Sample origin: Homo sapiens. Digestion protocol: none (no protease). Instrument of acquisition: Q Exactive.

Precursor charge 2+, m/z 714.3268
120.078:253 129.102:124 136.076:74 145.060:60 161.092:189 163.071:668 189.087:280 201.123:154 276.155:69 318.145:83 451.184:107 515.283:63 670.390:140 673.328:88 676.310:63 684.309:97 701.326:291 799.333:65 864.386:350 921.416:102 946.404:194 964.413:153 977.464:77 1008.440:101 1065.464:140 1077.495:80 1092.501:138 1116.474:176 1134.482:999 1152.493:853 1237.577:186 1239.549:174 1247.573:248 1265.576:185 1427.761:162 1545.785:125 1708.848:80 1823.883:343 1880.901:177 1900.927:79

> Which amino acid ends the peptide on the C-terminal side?
Glycine, i.e. G.

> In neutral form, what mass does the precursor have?
By the relation M = (m/z − 1.00728) × 2, M is 1426.639 Da.

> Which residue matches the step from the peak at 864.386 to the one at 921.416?
The gap amounts to 57.030; the matching residue is glycine (G) at residue mass 57.021.

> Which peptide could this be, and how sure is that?
TSFDIHYGSGSLSG
Match probability: 99%

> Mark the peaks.
- y2+ +SG, 163.071
- y3+ +L, 276.155
- y10+, 977.464
- y11+ +D, 1092.501
- y12+ +F, 1239.549
- b2+ +TS, 189.087
- b4+ +FD, 451.184
- b6+ +IH, 701.326
- b7+ +Y, 864.386
- b8+ +G, 921.416
- b9+ +S, 1008.440
- b10+ +G, 1065.464
- b11+ +S, 1152.493
- b12+ +L, 1265.576
- y2-H2O+, 145.060
- b3-H2O+, 318.145
- b11-H2O+, 1134.482
- b12-H2O+, 1247.573
- a2+, 161.092
- a6+, 673.328
- a12+, 1237.577
- SL internal, 201.123
- immonium Y, 136.076

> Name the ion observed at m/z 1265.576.
That peak, m/z 1265.576, is b12+: the first 12 residues (TSFDIHYGSGSL), charge 1+.